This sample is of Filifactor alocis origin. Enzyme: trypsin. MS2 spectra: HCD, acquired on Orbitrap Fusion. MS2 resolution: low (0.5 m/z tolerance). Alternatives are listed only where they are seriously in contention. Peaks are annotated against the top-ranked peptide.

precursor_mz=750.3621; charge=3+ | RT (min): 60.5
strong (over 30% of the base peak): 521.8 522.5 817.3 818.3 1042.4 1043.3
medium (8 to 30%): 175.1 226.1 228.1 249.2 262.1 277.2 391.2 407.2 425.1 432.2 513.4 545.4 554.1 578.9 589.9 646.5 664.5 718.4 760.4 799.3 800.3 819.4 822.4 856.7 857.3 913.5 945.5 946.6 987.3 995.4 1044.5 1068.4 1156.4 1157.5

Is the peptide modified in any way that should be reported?
No, nothing to report.

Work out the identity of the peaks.
y1 +R at 175.1 | y3 +QE at 432.2 | y4 +I at 545.4 | y5 +T at 646.5 | y6 +N at 760.4 | y9 +PQG at 1042.4 | y9²⁺ at 521.8 | y10 +N at 1156.4 | y10²⁺ at 578.9 | b6 at 718.4 | b7-H2O or y7-H2O at 799.3 | y7 or b7 at 817.3 | y8 or y16²⁺ at 945.5 | y9 M+1 at 1043.3 | y10 M+1 at 1157.5

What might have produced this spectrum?
EETTEQVYLNPQGNTIQER - firm

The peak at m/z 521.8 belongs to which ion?
m/z 521.8 is assigned as y9²⁺, that is, the last 9 residues (PQGNTIQER), charge 2+.